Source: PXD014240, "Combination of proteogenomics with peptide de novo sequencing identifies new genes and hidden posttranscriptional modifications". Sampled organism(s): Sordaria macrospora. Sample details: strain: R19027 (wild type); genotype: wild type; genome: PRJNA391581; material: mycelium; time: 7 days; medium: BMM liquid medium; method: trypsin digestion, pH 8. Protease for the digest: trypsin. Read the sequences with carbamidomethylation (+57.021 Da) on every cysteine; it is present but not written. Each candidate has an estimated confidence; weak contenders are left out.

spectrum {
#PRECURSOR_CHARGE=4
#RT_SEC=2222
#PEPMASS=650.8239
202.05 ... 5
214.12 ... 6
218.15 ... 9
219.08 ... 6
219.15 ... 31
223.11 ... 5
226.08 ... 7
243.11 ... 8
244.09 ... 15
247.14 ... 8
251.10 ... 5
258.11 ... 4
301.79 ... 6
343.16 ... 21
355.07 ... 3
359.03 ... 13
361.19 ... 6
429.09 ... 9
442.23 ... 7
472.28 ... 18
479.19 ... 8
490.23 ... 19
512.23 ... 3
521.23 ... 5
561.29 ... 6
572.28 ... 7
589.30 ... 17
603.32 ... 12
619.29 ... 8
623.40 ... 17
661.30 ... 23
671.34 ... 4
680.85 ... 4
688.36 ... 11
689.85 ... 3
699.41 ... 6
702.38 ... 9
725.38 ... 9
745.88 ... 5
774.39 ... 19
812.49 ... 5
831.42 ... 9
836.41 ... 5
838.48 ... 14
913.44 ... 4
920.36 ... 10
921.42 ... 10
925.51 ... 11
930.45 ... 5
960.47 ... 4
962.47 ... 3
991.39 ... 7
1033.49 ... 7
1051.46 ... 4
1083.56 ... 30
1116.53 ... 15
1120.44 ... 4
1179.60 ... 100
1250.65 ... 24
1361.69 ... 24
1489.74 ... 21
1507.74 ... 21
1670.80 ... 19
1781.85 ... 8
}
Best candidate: FVNEVVNQYEQAPEDQKNHLAK (almost certain)
PTMs: none; Calculated mass: 2599.2667 Da; Precursor error: -0.1 ppm; Source protein: Importin N-terminal domain-containing protein (SMACR_05388, A0A8S8ZIZ8); Residues the ladder does not order: F1-V2, N7-Q8, P13-D15, Q16-L20, A21-K22
What each peak is: internal-VN 214.12, y2 218.15, a2 219.15, internal-NE-H2O 226.08, internal-NQ 243.11, internal-NE 244.09, b2 247.14, internal-EQ 258.11, internal-VNE 343.16, b3 361.19, internal-VNEV 442.23, b4 490.23, b5-NH3 572.28, b5 589.30, y17(3+) 671.34, y12-H2O(2+) 680.85, b6 688.36, y12(2+) 689.85, y13-NH3(2+) 745.88, y7 838.48, b8-NH3 913.44, b8 930.45, y10 1179.60, y11 1250.65, y12-NH3 1361.69, y13-H2O 1489.74, y13 1507.74, y14 1670.80, y15-NH3 1781.85